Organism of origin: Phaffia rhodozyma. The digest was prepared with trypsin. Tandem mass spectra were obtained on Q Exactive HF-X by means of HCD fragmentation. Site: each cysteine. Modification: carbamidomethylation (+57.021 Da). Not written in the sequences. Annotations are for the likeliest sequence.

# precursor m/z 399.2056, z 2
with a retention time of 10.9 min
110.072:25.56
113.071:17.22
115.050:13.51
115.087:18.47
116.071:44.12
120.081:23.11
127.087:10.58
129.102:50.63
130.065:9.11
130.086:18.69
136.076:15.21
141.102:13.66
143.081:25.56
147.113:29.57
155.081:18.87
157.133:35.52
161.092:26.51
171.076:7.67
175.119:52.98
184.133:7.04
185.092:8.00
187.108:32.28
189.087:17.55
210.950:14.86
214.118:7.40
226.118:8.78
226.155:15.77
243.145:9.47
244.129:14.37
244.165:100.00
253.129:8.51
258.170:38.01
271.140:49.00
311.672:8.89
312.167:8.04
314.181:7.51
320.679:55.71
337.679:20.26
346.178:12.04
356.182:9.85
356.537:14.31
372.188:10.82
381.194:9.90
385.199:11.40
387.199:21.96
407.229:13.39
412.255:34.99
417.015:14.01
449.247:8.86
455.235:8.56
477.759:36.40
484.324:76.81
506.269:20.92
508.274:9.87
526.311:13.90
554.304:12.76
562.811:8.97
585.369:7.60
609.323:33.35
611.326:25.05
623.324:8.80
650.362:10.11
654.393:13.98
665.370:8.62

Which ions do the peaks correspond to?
[(147.113, "y1+"), (244.165, "y2+"), (407.229, "y3+"), (508.274, "y4+"), (609.323, "y5+"), (189.087, "b2+"), (129.102, "y1-H2O+"), (130.086, "y1-NH3+"), (226.155, "y2-H2O+"), (171.076, "b2-H2O+"), (161.092, "a2+"), (136.076, "imm(Y)")]

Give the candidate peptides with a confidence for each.
STTTYPK
ID confidence: very strong

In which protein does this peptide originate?
AT hook-like (A0A0F7SLB7), residues 88 to 94.

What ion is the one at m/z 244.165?
m/z 244.165 is identified as y2+, representing the last 2 residues (PK), charge 1+.